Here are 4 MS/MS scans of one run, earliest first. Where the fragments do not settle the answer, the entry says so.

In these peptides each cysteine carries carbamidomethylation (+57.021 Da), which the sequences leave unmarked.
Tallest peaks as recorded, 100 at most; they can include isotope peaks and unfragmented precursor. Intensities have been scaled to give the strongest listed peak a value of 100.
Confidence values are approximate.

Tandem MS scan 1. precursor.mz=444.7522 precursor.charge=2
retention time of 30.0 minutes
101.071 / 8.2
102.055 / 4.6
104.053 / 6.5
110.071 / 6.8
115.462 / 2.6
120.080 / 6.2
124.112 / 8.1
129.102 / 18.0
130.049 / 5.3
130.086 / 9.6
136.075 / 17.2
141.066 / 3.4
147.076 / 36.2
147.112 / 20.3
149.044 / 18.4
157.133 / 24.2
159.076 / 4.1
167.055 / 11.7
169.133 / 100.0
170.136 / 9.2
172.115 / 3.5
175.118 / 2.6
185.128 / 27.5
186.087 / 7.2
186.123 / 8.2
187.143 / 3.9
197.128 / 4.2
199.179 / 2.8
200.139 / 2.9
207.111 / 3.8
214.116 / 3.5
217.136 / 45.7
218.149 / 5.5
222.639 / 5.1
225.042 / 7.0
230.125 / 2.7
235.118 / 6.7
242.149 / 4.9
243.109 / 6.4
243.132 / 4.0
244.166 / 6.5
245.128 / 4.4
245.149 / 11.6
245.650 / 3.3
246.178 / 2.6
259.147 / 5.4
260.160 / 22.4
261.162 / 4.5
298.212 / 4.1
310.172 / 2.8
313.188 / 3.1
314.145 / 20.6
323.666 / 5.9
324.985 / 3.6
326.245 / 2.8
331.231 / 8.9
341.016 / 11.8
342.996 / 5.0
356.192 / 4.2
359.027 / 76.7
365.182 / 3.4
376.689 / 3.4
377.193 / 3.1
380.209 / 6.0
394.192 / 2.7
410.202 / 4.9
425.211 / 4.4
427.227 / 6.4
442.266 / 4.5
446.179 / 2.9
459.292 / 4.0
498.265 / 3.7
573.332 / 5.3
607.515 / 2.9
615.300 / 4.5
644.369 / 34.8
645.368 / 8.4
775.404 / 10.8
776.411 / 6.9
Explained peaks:
- y1+ +K, 147.11
- y2+ +A, 218.15
- y3+ +L, 331.23
- y4+ +Q, 459.29
- y5+ +N, 573.33
- y6+ +A, 644.37
- y7+ +M, 775.40
- b2+ +LM, 245.13
- y1-H2O+, 129.10
- y1-NH3+, 130.09
- y2-H2O+, 200.14
- y4-NH3+, 442.27
- a2+, 217.14
- internal QLA, 313.19
- internal ANQ, 314.15
- internal NQL, 356.19
- internal ANQL, 427.23
- imm. Q, 101.07
- imm. M, 104.05
- y6+ isotope, 645.37
- y7+ isotope, 776.41
Suggested sequence: LMANQLAK (0.99)
Share of listed intensity explained: 29%; Backbone bonds with an ion: 7 of 7; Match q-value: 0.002

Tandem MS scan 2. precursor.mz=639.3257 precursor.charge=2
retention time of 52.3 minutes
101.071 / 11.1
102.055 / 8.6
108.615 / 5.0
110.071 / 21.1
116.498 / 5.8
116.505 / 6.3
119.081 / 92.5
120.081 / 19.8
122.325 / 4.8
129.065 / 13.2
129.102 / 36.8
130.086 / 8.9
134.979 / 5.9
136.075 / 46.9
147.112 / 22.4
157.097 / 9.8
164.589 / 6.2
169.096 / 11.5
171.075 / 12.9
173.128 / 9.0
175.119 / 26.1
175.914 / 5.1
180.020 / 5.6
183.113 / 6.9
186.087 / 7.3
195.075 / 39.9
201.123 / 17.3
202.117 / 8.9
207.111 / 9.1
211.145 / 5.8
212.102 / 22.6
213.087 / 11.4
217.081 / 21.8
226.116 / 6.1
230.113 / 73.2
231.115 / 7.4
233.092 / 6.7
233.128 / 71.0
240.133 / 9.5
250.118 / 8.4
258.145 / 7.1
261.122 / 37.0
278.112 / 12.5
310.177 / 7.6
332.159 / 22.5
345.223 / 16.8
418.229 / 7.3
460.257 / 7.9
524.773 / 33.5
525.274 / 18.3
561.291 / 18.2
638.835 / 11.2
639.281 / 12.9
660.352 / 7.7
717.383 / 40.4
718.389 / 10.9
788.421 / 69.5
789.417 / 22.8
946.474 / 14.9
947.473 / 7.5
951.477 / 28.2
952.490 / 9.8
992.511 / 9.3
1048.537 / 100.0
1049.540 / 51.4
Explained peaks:
- y1+ +R, 175.12
- y3+ +GL, 345.22
- y5+ +SE, 561.29
- y6+ +V, 660.35
- y7+ +G, 717.38
- y8+ +A, 788.42
- y9+ +Y, 951.48
- y10+ +P, 1048.54
- y10++, 524.77
- b2+ +TQ, 230.11
- b2-H2O+, 212.10
- b2-NH3+, 213.09
- a2+, 202.12
- internal AG, 129.07
- internal GV-CO, 129.10
- internal GV, 157.10
- internal SE, 217.08
- internal QP, 226.12
- internal PY-CO, 233.13
- internal PY, 261.12
- internal PYA, 332.16
- imm. Q, 101.07
- imm. E, 102.06
- imm. Y, 136.08
- b2+ isotope, 231.12
- y10++ isotope, 525.27
- y7+ isotope, 718.39
- y10+ isotope, 1049.54
Suggested sequence: TQPYAGVSEGLR (0.99)
Share of listed intensity explained: 63%; Backbone bonds with an ion: 8 of 11; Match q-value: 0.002

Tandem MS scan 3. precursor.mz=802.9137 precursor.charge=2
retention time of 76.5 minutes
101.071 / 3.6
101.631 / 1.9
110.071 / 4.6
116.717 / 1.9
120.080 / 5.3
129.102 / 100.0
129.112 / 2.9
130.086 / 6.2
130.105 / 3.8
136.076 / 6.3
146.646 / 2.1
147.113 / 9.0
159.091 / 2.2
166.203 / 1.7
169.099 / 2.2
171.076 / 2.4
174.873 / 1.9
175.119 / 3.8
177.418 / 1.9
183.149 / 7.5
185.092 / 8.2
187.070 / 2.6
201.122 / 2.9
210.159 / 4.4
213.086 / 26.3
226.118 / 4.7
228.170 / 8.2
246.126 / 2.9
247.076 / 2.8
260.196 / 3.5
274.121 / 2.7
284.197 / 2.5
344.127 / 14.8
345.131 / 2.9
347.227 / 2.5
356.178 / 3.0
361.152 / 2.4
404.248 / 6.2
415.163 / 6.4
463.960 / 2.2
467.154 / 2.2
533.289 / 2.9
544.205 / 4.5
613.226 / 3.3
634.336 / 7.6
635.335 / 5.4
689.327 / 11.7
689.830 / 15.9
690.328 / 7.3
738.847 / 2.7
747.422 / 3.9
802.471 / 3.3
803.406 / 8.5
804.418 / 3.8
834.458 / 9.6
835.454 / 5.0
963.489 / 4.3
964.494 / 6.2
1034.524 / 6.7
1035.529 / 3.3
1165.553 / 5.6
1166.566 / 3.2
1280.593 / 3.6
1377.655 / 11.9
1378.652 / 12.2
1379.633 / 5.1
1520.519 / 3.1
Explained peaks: none
Suggested sequence: no confident match

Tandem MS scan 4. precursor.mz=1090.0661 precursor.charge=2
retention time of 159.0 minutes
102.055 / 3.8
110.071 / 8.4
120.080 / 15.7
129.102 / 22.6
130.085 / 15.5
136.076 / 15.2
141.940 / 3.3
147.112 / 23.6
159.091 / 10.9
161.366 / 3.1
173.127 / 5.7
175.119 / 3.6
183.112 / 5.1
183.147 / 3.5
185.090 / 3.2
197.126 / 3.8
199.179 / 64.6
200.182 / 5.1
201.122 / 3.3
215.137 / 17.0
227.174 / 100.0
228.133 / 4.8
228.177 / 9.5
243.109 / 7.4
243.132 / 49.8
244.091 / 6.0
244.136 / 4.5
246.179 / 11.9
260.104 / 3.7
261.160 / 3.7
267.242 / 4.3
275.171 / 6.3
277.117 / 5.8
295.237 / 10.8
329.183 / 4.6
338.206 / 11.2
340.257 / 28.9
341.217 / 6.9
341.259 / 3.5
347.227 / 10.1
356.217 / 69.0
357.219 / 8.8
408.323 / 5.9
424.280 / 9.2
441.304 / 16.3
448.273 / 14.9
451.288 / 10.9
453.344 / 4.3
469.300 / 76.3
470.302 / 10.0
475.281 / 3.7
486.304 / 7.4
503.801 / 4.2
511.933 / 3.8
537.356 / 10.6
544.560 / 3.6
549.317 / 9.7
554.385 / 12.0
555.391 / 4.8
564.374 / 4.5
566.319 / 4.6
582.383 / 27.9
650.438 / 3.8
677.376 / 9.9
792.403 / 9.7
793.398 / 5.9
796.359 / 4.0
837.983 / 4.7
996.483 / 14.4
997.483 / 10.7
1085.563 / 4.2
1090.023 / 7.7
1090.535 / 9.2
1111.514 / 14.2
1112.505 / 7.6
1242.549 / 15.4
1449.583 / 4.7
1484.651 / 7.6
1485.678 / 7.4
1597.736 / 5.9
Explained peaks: none
Suggested sequence: unidentified

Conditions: Proteins were cut into peptides with trypsin. Tandem mass spectra were obtained on Q Exactive by means of HCD fragmentation.